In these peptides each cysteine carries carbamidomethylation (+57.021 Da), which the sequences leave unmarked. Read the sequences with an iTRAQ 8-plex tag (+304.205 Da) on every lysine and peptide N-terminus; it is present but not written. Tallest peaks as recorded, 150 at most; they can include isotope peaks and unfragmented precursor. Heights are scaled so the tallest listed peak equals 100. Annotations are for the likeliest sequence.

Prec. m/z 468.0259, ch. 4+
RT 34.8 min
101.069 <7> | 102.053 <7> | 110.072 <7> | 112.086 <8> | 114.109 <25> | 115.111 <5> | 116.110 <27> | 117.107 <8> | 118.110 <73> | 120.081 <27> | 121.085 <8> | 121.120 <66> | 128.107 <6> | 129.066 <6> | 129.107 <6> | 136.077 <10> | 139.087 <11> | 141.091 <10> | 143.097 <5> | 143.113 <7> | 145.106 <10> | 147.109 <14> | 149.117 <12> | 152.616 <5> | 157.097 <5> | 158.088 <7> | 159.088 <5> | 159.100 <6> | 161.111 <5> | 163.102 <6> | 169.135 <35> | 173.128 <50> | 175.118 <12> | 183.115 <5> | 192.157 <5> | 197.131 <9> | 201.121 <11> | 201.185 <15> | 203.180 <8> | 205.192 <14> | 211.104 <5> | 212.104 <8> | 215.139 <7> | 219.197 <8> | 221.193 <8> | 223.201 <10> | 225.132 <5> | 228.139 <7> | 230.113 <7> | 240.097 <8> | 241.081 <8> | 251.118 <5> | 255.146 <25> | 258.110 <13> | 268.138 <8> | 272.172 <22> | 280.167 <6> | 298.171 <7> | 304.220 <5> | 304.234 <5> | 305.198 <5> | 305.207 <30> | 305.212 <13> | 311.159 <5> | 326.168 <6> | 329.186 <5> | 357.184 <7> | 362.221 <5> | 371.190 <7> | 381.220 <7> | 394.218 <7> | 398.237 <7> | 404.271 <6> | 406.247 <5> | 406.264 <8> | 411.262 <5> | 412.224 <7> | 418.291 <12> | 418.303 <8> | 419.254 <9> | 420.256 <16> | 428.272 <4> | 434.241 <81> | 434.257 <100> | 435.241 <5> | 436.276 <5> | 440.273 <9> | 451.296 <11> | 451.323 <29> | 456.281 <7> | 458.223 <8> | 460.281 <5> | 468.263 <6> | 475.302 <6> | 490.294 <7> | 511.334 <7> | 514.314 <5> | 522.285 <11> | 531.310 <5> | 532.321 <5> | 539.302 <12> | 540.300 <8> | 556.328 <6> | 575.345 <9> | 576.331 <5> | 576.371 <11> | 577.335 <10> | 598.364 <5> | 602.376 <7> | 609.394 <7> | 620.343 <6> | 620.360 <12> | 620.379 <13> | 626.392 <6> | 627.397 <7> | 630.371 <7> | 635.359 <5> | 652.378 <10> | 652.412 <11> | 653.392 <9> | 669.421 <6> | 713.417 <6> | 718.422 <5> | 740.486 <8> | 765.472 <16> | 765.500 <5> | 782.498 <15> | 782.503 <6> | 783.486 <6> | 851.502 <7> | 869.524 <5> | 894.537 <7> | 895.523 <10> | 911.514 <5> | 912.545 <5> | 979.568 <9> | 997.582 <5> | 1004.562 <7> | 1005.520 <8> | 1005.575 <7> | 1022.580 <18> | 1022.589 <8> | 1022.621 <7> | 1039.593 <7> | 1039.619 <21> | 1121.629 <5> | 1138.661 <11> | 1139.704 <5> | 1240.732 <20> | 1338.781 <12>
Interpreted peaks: 175.118 y1, 272.172 y2, 428.272 y3, 556.328 y4, 669.421 y5, 782.498 y6, 456.281 y7^2, 1039.593 y8, 1138.661 y9, 620.360 y10^2, 1338.781 y11, 718.422 y12^2, 434.257 b1, 531.310 b2, 630.371 b3, 255.146 y2-NH3, 539.302 y4-NH3, 652.378 y5-NH3, 765.472 y6-NH3, 1022.580 y8-NH3, 1121.629 y9-NH3, 713.417 b4-H2O, 406.264 a1, 602.376 a3, 371.190 internal-QEI, 458.223 internal-TVQE, 511.334 internal-ILQR, 101.069 imm Q, 112.086 imm R-NH3, 305.212 tag ion, 114.109 reporter ion, 115.111 reporter ion, 116.110 reporter ion, 117.107 reporter ion, 118.110 reporter ion, 121.120 reporter ion, 540.300 y4-NH3+i
Matches:
1) EPVTVQEILQRPR (prob. 99%)
Monoisotopic mass: 1868.0786 Da | Explained intensity: 36% | Bond coverage: 12 of 12 | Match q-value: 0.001

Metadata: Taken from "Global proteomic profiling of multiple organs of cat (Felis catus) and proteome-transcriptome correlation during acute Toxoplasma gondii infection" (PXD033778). Source species: Felis catus. Conditions of this sample: time: 7 days post-infection. Digestion of the proteins employed trypsin. The instrument in this experiment was TripleTOF 5600.